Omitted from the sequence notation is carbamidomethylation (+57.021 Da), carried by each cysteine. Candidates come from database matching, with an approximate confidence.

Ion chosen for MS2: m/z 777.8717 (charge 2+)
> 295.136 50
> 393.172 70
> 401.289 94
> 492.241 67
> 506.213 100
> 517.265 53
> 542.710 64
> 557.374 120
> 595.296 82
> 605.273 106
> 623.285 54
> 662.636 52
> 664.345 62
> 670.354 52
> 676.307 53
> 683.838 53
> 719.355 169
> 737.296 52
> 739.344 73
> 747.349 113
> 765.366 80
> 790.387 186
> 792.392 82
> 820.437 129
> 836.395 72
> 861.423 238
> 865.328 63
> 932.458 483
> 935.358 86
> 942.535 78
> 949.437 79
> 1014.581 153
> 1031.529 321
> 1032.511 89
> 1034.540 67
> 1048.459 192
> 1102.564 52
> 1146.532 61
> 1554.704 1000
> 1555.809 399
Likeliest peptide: MGTYAVAAAMAGGEVR
Confidence: almost certain
Mods: none; Calculated mass: 1553.7330 Da; Share of listed intensity explained: 37%; Cleavages seen: 8 of 15; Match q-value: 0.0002; From protein: UDP-N-acetylglucosamine 1-carboxyvinyltransferase (murA, B8GZB1); Location: 240-255; Protein's organism: Caulobacter vibrioides; Specificity: one end was not made by the enzyme
Peak identities:
- 932.458: y10
- 1031.529: y11
- 861.423: y9
- 790.387: y8
- 719.355: y7
- 747.349: b8-18
- 605.273: b6-18
- 765.366: b8
- 836.395: b9
- 623.285: b6
- 517.265: y5
- 676.307: b7-18
- 683.838: y14^2
- 1102.564: y12

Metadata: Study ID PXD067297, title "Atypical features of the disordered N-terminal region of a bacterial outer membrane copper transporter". Sample organism: Caulobacter vibrioides NA1000. Sample conditions: strain: NA1000; medium: PYE. Protease: trypsin. Instrument of acquisition: timsTOF Pro.